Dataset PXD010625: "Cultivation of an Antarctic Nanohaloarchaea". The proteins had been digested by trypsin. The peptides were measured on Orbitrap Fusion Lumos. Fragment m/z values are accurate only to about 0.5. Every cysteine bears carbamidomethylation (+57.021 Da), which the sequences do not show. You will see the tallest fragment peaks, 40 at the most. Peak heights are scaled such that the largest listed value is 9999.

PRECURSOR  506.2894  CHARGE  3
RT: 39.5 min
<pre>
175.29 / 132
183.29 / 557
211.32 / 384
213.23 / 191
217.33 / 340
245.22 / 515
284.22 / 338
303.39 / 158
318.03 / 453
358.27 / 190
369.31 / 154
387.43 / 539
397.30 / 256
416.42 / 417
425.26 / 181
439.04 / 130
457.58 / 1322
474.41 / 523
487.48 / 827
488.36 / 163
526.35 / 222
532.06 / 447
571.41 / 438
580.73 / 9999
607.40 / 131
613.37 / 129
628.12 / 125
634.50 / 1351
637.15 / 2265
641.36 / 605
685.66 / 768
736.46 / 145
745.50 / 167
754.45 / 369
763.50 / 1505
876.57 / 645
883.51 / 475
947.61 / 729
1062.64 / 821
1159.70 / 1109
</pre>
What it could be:
* FPLPDALEFALKR	very strong
Molecular formula: C73H113N17O18
Mass error: +0.9 ppm
Explained intensity: 88%
Bonds covered: 10 of 12
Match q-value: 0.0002
Measured neutral mass: 1515.846 Da
Explained peaks: 416.42 is y3 +LKR, 487.48 is y4 +A, 634.50 is y5 +F, 318.03 is y5++, 763.50 is y6 +E, 876.57 is y7 +L, 947.61 is y8 +A, 474.41 is y8++, 1062.64 is y9 +D, 532.06 is y9++, 1159.70 is y10 +P, 580.73 is y10++, 387.43 is y10+++, 637.15 is y11++ +L, 685.66 is y12++ +P, 457.58 is y12+++, 245.22 is b2 +FP, 358.27 is b3 +L, 641.36 is b6 +PDA, 754.45 is b7 +L, 883.51 is b8 +E, 571.41 is y10-H2O++, 488.36 is y4 isotope